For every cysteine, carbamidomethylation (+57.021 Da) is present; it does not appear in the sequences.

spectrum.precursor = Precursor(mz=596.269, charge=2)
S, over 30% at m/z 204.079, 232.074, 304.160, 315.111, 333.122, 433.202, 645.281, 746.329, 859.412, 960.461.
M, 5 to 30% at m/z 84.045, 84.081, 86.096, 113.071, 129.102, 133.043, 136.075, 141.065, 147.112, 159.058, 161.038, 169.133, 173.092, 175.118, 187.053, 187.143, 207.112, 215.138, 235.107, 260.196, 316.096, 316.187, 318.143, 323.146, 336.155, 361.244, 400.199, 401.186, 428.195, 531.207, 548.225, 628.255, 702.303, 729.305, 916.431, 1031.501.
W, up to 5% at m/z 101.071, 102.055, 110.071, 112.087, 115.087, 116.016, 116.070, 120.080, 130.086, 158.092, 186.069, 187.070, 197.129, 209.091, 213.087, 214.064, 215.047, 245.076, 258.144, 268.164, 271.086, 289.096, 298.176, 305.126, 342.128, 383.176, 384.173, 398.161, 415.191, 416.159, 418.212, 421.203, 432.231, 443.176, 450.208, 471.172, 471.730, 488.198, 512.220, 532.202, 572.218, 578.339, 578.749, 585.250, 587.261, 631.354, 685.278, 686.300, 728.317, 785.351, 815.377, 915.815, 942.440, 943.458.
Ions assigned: imm E-H2O 84.045; imm L/I 86.096; imm E 102.055; imm R-NH3 112.087; a1 133.043; y1-NH3 158.092; AT internal 173.092; y1 175.118; TI-CO internal 187.143; TI-H2O internal 197.129; a2 204.079; PD internal 213.087; b2-H2O 214.064; TI internal 215.138; b2 232.074; DE internal 245.076; TIT-H2O internal 298.176; y2 304.160; a3 305.126; b3-H2O 315.111; TIT internal 316.187; y5^2 323.146; b3 333.122; PDE internal 342.128; y3-H2O 415.191; y7-H2O^2 421.203; b4-H2O 428.195; y3 433.202; TPDE internal 443.176; PDEE internal 471.172; y8-H2O^2 471.730; y4-NH3 531.207; y4 548.225; precursor-H2O^2 587.261; y5-NH3 628.255; y5 645.281; y6-H2O 728.317; y6-NH3 729.305; y6 746.329; y7 859.412; y8-H2O 942.440; y8 960.461; y9 1031.501
Shortlist:
1) CATITPDEER | very strong
Formula: C47H78N14O20S; Calculated mass: 1190.5238 Da; Share of listed intensity explained: 75%; Backbone bonds with an ion: 9 of 9; Protein match: Isocitrate dehydrogenase [NADP] (MEDL_67662, A0A8S3VHW6); Taxon: Mytilus edulis; Order not fixed by the main ion series: none

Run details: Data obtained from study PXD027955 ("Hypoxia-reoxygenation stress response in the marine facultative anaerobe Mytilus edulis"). organism=Mytilus edulis. Sample conditions: material: digestive gland mitochondria; extract: phosphoprotein enrichment; treatment: normoxic control. The proteins had been digested by trypsin. Recorded on Q Exactive.